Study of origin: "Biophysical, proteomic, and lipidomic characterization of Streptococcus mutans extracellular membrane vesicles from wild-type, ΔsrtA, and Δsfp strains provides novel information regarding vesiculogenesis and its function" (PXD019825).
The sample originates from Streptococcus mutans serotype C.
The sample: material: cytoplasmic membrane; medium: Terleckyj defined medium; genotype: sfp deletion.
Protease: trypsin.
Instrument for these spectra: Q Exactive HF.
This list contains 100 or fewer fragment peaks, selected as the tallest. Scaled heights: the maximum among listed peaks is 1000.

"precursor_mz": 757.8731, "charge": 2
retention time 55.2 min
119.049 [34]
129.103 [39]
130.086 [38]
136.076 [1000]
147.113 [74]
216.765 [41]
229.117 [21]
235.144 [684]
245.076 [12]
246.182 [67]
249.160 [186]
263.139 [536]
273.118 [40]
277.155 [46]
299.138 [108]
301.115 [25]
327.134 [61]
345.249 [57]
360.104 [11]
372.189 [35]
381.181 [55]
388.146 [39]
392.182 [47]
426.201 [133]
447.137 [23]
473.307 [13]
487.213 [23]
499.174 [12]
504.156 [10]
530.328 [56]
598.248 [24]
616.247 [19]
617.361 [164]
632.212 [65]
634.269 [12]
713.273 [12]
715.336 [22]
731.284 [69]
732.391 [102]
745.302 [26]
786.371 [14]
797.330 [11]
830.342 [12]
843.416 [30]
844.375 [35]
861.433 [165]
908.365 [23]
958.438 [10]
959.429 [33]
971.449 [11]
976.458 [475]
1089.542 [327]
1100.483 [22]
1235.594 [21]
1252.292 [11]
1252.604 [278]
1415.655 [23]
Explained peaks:
ion	m/z
y1 +K	147.11
y2 +V	246.18
y3 +V	345.25
y4 +Q	473.31
y5 +G	530.33
y6 +S	617.36
y7 +D	732.39
y8 +E	861.43
y9 +D	976.46
y10 +L	1089.54
y11 +Y	1252.60
y12 +Y	1415.66
b2 +VY	263.14
b3 +Y	426.20
y1-H2O	129.10
y1-NH3	130.09
y8-H2O	843.42
y9-H2O	958.44
y9-NH3	959.43
a2	235.14
LD internal	229.12
DE internal	245.08
YL-CO internal	249.16
SGQ internal	273.12
YL internal	277.16
YY-CO internal	299.14
YY internal	327.13
DED internal	360.10
SGQV internal	372.19
DSGQ internal	388.15
YLD internal	392.18
DEDS internal	447.14
immonium Y	136.08
First choice: VYYLDEDSGQVVK
Certainty: 99%
Formula: C68H103N15O24
Intensity explained: 89%
Cleavages seen: 12 of 12
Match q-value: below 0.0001
Neutral mass: 1513.732 Da
Residues whose order the peaks leave open: none